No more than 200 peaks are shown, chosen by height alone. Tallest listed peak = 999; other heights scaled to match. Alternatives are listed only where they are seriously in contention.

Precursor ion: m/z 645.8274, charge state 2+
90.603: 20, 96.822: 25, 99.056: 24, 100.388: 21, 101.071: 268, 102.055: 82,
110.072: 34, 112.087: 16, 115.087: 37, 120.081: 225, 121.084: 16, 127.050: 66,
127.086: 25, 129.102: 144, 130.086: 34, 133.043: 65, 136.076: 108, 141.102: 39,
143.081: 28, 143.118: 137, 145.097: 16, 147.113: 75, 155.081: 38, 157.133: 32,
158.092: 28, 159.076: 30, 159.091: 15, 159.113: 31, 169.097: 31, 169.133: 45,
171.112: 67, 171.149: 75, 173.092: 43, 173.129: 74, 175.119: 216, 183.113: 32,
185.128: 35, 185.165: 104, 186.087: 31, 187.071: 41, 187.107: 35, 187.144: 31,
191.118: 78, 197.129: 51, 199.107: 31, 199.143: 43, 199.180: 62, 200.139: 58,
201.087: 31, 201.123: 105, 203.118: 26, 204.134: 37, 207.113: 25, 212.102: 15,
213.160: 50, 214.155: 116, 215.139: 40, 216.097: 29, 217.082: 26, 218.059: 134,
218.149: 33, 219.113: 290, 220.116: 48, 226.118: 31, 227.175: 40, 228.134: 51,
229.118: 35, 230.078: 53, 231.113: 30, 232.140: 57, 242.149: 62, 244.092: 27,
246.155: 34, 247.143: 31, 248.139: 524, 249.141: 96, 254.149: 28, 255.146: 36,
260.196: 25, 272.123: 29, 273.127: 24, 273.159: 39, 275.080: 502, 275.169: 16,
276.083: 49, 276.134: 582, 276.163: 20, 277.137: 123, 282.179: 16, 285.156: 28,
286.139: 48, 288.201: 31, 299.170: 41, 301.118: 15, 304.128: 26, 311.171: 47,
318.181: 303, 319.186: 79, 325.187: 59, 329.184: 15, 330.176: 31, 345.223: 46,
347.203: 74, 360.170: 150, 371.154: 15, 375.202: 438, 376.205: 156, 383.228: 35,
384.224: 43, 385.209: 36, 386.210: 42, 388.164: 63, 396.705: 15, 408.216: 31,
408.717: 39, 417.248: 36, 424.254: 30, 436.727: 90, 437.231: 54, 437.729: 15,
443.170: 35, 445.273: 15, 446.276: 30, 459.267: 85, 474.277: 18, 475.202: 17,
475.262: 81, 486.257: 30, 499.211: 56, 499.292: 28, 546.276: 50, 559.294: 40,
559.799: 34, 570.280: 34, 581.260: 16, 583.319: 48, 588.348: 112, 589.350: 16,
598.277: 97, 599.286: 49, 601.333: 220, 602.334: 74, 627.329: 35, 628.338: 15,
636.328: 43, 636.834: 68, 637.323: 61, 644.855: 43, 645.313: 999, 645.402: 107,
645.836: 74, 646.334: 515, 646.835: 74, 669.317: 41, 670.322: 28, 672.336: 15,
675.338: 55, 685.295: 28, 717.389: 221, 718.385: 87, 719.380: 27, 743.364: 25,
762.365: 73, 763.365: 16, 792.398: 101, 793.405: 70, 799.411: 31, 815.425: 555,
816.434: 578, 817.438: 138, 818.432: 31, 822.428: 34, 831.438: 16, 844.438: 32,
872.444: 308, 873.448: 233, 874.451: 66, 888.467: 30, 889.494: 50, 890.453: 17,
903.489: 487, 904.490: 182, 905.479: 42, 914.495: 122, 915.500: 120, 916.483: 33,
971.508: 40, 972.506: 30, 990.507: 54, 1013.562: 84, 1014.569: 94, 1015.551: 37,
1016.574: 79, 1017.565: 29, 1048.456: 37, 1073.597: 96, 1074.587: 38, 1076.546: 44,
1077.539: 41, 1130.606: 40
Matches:
  C(cam)GGLSVELQTAR, probability 0.99
Modifications: carbamidomethylation on C1
Formula: C52H91N17O19S
Monoisotopic mass: 1289.6398 Da
Precursor error: +0.4 ppm
Intensity explained: 20%
Observed mass: 1289.640 Da
Peak identities:
101.071,imm Q
102.055,imm E
112.087,imm R-NH3
133.043,a(1)
158.092,y(1)-NH3
175.119,y(1)
218.059,b(2)
228.134,int GGL
246.155,y(2)
275.080,b(3)
276.083,b(3) isotope
330.176,y(3)-NH3
347.203,y(3)
360.170,a(4)
388.164,b(4)
475.202,b(5)
475.262,y(4)
588.348,y(5)
589.350,y(5) isotope
685.295,b(7)-H2O
717.389,y(6)
718.385,y(6) isotope
903.489,y(8)
904.490,y(8) isotope
1016.574,y(9)
1073.597,y(10)
1130.606,y(11)

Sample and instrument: Sample details: organism: Synechococcus; treatment: cyanophage infection. For digestion, trypsin was used. Instrument and fragmentation method: Q Exactive, HCD.